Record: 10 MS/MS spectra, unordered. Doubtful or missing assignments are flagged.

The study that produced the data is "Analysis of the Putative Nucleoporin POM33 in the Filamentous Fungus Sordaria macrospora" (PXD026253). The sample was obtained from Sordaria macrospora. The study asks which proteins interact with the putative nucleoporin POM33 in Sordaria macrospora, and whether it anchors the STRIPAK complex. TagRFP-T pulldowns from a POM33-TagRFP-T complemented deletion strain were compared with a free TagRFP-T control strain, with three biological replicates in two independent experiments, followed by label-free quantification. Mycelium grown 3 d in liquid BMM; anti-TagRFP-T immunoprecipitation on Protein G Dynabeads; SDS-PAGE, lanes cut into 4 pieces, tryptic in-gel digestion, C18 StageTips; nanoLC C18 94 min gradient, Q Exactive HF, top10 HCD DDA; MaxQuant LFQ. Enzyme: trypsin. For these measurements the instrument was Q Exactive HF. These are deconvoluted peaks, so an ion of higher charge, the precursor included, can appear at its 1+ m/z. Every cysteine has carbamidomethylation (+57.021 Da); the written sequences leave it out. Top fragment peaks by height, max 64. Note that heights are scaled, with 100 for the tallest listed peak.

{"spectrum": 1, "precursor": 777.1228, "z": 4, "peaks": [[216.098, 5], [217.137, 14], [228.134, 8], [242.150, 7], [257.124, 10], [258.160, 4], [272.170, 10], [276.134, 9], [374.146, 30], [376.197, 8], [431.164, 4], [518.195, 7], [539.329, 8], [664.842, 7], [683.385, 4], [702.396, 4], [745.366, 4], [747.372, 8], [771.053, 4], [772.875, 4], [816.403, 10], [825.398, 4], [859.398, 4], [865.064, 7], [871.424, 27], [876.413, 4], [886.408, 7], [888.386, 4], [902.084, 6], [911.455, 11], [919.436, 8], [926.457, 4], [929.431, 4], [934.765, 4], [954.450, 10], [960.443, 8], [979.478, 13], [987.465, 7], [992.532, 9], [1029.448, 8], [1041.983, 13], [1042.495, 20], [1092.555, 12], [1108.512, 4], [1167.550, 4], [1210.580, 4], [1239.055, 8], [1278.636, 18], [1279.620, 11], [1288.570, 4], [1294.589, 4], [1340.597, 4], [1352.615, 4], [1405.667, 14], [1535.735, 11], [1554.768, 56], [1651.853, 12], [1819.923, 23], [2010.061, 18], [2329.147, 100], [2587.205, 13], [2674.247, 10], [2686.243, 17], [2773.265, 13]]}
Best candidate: not identified

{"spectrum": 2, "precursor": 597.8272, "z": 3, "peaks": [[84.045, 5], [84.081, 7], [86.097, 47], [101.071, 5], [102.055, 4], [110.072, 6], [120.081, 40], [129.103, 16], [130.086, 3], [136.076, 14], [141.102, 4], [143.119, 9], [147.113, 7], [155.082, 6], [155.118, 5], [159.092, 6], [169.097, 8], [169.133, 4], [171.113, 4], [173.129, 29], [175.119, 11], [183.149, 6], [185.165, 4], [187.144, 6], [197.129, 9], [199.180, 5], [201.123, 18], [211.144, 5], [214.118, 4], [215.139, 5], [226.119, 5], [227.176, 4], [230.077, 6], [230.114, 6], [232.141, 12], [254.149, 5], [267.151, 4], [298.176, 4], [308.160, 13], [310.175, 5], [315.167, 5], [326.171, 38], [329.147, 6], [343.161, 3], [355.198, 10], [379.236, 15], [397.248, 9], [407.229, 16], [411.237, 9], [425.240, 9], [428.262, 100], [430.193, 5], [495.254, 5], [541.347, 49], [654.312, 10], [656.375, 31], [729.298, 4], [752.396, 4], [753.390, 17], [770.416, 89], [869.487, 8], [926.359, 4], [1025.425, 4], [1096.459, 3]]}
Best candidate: no reliable match

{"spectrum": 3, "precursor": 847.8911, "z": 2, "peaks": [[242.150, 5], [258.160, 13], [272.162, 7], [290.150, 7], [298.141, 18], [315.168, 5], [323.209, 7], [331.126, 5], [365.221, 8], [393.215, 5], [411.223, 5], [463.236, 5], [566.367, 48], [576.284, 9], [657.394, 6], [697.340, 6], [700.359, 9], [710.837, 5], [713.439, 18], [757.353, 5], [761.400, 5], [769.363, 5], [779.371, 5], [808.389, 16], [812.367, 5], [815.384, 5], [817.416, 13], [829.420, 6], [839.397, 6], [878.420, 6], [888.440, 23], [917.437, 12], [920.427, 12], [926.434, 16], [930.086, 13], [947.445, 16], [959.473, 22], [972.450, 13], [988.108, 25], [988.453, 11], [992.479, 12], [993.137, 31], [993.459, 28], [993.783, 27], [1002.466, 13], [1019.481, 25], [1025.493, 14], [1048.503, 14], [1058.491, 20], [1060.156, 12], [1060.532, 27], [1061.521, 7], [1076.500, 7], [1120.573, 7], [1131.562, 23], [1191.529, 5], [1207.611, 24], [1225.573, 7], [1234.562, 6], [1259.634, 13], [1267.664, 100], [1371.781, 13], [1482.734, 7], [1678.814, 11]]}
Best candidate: no peptide assigned

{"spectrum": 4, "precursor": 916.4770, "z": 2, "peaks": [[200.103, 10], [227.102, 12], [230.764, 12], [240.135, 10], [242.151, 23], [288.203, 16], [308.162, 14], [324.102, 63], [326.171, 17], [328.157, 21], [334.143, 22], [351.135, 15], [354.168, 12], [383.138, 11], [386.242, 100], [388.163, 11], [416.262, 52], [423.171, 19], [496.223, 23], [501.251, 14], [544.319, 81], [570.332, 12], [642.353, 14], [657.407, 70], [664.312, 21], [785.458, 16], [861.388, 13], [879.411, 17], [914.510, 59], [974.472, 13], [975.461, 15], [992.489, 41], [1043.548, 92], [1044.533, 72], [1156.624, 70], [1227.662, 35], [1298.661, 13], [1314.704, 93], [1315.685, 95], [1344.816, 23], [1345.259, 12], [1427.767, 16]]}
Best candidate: no confident match

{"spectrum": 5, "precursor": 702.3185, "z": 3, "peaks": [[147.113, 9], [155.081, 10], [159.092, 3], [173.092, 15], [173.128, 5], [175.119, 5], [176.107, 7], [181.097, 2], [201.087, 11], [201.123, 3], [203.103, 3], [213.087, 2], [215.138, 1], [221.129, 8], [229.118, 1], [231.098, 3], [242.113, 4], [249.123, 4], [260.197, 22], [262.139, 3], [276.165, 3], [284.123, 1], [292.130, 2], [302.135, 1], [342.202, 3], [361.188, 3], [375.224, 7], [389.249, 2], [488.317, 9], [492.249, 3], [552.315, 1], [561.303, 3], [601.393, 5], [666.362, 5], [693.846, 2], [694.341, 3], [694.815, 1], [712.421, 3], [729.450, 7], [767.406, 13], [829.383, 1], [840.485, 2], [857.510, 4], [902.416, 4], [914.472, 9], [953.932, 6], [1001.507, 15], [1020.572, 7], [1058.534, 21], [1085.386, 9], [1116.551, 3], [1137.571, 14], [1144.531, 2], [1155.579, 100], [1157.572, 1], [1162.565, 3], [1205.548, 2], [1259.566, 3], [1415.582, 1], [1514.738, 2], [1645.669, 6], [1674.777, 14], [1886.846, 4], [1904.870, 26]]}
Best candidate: not identified

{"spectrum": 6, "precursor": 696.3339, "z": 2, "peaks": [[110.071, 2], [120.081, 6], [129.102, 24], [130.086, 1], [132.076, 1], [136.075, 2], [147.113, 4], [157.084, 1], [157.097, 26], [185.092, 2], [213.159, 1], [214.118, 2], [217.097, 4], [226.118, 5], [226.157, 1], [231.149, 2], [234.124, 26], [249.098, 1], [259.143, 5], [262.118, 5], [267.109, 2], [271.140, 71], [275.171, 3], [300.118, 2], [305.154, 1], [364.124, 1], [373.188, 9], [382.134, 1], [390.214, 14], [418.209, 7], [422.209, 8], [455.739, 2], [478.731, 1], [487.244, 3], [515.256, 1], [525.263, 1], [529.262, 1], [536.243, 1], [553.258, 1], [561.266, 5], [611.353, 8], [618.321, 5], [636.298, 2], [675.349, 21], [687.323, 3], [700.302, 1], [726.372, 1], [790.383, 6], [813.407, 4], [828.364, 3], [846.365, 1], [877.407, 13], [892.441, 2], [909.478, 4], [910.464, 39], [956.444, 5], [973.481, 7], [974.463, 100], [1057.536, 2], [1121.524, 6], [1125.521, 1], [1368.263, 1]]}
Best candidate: no confident match

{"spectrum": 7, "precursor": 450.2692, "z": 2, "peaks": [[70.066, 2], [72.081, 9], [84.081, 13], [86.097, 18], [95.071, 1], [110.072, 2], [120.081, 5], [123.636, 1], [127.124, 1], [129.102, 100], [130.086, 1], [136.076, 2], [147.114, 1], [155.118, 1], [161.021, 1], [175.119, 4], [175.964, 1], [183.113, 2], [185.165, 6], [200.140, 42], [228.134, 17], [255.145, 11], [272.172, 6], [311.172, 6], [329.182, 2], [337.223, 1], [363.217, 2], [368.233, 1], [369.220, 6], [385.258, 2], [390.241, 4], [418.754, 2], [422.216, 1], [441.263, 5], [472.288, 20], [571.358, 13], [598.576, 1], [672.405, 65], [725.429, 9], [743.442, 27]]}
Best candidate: no confident match

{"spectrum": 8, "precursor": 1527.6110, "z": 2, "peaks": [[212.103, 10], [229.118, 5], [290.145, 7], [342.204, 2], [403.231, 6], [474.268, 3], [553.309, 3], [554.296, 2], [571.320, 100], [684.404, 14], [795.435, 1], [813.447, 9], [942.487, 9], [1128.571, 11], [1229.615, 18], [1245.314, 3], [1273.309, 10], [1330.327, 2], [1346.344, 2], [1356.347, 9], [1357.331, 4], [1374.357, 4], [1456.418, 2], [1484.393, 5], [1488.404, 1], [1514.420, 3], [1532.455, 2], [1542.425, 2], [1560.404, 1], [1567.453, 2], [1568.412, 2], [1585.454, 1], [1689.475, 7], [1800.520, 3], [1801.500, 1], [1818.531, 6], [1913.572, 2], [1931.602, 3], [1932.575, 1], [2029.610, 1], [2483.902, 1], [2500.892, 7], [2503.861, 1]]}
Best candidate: unidentified

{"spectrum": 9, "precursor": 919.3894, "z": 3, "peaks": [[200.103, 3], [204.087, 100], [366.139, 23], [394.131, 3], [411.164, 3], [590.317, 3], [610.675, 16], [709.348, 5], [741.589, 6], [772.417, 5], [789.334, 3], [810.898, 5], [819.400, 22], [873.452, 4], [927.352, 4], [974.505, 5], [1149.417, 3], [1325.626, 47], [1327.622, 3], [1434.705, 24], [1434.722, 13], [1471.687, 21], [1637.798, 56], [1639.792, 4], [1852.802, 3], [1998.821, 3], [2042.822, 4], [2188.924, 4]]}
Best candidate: no confident match

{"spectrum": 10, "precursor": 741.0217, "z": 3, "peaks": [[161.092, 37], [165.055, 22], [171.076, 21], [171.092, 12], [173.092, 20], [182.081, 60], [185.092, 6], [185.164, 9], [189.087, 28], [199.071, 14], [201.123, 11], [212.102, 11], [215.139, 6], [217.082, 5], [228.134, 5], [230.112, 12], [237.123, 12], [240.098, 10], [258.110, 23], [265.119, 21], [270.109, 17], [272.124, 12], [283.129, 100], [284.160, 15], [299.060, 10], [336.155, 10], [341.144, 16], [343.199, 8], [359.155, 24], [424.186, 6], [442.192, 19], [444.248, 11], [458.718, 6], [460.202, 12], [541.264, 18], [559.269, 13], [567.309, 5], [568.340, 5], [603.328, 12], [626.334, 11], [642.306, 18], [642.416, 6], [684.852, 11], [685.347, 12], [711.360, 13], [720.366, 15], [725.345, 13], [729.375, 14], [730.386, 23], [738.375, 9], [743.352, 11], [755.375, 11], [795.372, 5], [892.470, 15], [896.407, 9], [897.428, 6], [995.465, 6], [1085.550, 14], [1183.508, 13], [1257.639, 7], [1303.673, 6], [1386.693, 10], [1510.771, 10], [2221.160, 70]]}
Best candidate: not identified